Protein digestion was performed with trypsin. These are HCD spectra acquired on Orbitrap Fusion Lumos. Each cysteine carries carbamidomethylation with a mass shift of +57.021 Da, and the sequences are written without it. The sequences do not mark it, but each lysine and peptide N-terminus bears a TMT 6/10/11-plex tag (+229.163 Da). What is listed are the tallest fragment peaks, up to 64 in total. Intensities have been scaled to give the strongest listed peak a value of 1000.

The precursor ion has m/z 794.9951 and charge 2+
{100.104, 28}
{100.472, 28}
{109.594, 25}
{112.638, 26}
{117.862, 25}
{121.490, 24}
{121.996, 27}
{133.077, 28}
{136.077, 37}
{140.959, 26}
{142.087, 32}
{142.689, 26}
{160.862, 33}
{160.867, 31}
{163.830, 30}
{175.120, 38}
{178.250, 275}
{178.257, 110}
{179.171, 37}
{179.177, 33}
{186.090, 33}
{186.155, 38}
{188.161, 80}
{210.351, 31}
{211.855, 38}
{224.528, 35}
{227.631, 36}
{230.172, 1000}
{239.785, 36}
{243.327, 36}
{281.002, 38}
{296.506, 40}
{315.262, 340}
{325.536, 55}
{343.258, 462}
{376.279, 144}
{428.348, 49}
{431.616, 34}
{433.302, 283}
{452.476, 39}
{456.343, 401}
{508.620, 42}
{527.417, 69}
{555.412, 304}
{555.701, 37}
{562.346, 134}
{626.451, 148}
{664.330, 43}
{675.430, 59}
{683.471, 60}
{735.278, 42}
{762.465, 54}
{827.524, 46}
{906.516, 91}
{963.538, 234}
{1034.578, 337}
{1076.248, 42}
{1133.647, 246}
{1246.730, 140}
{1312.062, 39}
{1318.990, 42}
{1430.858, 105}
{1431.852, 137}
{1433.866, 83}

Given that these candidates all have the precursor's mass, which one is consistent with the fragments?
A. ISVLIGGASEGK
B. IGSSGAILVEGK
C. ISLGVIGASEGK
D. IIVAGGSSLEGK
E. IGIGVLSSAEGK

D, namely IIVAGGSSLEGK.

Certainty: very strong, 99%
Fragment matches:
mz,ion
186.090,AGG internal
230.172,cleaved tag
315.262,a1
343.258,b1
376.279,y1
428.348,a2
433.302,y2
456.343,b2
527.417,a3
555.412,b3
562.346,y3
626.451,b4
675.430,y4
683.471,b5
762.465,y5
827.524,b7
906.516,y7
963.538,y8
1034.578,y9
1133.647,y10
1246.730,y11